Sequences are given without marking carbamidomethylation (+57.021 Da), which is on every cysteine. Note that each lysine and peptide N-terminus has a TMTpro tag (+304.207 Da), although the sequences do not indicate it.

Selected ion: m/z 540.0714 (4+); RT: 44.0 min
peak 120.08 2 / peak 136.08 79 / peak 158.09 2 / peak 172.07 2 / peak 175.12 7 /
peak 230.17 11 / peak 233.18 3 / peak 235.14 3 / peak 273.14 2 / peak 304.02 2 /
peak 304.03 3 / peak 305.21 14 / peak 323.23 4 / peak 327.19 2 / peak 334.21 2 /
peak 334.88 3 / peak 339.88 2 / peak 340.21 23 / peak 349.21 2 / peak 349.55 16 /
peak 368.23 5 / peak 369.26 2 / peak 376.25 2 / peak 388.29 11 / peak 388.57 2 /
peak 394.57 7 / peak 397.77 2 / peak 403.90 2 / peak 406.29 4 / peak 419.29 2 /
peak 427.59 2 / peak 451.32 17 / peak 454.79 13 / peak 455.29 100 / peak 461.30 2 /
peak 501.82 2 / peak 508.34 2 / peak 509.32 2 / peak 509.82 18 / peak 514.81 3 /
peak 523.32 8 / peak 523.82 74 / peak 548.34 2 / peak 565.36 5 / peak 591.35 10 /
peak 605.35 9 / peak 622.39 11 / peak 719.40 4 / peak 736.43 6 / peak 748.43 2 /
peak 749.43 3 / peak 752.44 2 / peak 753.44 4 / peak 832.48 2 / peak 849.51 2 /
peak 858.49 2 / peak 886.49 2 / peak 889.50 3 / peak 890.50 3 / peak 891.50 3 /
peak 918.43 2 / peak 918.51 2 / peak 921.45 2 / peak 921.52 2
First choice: KGDHYVLNGNK [0.99]
Monoisotopic mass: 2156.2524 Da; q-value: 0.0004; Source protein: Isovaleryl-CoA dehydrogenase, mitochondrial (Ivd, P12007); Position in protein: 184-194; Organism: Rattus norvegicus; Observed mass: 2156.256 Da; Order taken from the database: none
Explained peaks:
455.29,b3++
136.08,imm(Y)
523.82,b4++
451.32,y1+
349.55,b4+++
305.21,intact tag
622.39,y3+
605.35,b5++
736.43,y4+
565.36,y2+
719.40,y4-NH3+
514.81,b4-H2O++
403.90,b5+++
369.26,b1++
849.51,y5+
548.34,y2-NH3+
172.07,internal-NG
397.77,b2++
832.48,y5-NH3+

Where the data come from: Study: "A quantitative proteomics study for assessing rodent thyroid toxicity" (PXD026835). Taxon: Rattus norvegicus. Peptides were generated by digestion with trypsin. Measured on Q Exactive HF (HCD).